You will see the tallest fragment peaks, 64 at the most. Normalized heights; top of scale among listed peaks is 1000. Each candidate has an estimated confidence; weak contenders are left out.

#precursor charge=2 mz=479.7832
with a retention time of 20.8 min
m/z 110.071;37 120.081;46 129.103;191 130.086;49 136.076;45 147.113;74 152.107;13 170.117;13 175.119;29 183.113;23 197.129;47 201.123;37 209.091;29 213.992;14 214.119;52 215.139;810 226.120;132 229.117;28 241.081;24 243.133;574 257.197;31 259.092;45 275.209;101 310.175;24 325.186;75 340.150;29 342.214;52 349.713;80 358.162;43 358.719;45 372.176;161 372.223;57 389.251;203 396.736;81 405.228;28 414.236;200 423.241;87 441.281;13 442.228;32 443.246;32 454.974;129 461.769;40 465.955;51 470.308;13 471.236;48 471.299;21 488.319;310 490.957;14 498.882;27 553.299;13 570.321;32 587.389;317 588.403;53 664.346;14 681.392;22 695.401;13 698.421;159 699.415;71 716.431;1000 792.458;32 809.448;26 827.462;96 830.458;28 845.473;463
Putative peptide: LEEVVNKK
ID confidence: 0.99
Close rivals: none found
Modified residues: none
Explained intensity: 81%
Organism: Homo sapiens
Assigned peaks:
ion	m/z
y1	147.11
y2	275.21
y3	389.25
y4	488.32
y5	587.39
y6	716.43
y6^2+	358.72
y7	845.47
y7^2+	423.24
b2	243.13
b3	372.18
y1-H2O	129.10
y1-NH3	130.09
y2-H2O	257.20
y3-NH3	372.22
y4-H2O	470.31
y6-H2O	698.42
y6-H2O^2+	349.71
y7-H2O	827.46
y7-H2O^2+	414.24
a2	215.14
int EV-CO	201.12
int VN	214.12
int EV	229.12
int EE-H2O	241.08
int EE	259.09
int EEV-H2O	340.15
int VNK	342.21
int EEV	358.16
int VVNK	441.28
int EVVN	442.23

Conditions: Organism: Homo sapiens. The proteins underwent trypsin digestion. Fragmentation was done with HCD.